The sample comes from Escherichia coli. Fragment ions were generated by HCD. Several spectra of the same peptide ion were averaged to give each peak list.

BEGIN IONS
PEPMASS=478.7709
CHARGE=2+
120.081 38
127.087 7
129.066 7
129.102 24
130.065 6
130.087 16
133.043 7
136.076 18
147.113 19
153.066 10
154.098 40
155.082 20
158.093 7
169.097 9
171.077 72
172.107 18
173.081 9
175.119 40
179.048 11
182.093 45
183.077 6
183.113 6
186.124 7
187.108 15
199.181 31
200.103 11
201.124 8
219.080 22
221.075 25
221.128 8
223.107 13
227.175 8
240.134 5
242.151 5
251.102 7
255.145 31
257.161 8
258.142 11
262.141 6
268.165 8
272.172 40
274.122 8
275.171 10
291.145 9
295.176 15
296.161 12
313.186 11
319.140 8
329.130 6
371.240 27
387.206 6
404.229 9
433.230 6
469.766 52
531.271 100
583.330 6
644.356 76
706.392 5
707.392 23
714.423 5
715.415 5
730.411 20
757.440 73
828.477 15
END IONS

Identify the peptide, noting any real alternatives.
QALLC[+57.0215]VPR (99%)

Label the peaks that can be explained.
175.12 = y1, 272.17 = y2, 371.24 = y3, 531.27 = y4, 644.36 = y5, 757.44 = y6, 828.48 = y7, 200.10 = b2, 313.19 = b3, 158.09 = y1-NH3, 255.15 = y2-NH3, 182.09 = b2-H2O, 183.08 = b2-NH3, 295.18 = b3-H2O, 296.16 = b3-NH3, 172.11 = a2, 469.77 = prec-H2O 2+, 199.18 = int(LL-CO), 227.18 = int(LL), 274.12 = int(LC[+57.0215]), 387.21 = int(LLC[+57.0215]), 133.04 = imm(C(cam))

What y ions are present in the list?
y1, y2, y3, y4, y5, y6 and y7.

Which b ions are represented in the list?
b2 and b3.

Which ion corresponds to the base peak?
m/z 531.271 represents y4, namely the last 4 residues (CVPR), charge 1+.